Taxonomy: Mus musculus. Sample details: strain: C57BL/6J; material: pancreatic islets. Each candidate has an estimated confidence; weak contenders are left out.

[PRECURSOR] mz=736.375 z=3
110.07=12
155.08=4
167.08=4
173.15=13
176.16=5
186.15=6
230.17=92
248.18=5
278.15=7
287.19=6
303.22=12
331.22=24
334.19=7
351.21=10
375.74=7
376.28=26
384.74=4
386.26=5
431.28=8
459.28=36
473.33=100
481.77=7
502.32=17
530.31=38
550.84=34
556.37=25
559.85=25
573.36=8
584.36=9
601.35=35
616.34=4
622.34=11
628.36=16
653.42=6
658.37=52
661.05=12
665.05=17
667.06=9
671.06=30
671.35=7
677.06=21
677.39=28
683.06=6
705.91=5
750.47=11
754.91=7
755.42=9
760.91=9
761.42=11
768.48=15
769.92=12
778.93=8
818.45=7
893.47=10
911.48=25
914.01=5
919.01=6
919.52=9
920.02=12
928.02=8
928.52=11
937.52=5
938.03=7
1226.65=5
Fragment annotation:
155.08  int(GP)
230.17  tag ion
303.22  a1
331.22  b1
351.21  int(PPR)
375.74  y5-H3PO4++
376.28  y1
431.28  a2
459.28  b2
473.33  y2
502.32  a3
530.31  b3
550.84  y8-H3PO4++
556.37  y3-H3PO4
573.36  a4
601.35  b4
653.42  y4-H3PO4
658.37  b5
750.47  y5-H3PO4
755.42  b6
911.48  b8-H3PO4
Candidate: (+229.16)-TQAAGPSS(+79.97)PPRPPT(+79.97)PK(+229.16), 80%; or (+229.16)-TQAAGPS(+79.97)SPPRPPT(+79.97)PK(+229.16), 15%
These differ only in where the modification sits.
Species: Mus musculus
Measured neutral mass: 2206.103 Da